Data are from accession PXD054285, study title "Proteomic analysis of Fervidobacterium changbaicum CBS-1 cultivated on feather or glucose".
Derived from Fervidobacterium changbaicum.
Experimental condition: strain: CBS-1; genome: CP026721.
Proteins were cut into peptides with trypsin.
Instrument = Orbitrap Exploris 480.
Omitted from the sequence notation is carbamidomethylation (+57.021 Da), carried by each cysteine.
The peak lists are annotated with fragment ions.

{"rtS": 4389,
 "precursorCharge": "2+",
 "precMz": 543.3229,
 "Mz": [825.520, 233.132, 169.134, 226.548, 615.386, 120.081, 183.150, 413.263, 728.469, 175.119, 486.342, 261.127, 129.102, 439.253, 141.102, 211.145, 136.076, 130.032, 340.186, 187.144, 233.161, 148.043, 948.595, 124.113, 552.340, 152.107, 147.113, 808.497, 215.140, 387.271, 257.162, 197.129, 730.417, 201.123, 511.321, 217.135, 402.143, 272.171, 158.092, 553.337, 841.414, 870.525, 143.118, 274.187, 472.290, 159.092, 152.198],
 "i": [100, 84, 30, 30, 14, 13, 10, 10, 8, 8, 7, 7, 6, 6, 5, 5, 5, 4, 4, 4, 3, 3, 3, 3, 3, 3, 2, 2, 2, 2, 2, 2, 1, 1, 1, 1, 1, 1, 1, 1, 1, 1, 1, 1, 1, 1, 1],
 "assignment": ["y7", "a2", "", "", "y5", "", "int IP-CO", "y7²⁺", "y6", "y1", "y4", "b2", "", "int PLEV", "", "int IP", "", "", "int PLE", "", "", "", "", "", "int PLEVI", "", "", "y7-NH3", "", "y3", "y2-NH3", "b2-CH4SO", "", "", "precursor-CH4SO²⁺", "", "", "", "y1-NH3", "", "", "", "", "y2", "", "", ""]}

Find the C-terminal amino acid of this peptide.
R = arginine.

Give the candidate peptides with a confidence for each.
{"M[Oxidation]IPLEVIVR": "99%"}

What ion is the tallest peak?
The peak at m/z 825.520 comes from y7, that is, the last 7 residues (PLEVIVR), charge 1+.

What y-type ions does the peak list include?
y1, y2, y3, y4, y5, y6 and y7.

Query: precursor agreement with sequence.
Compared with the calculated m/z (543.3230), the error amounts to -0.2 ppm.

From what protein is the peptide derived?
Phosphoribosylaminoimidazole-succinocarboxamide synthase (purC, A0ABX5QSA2), residues 85 to 93.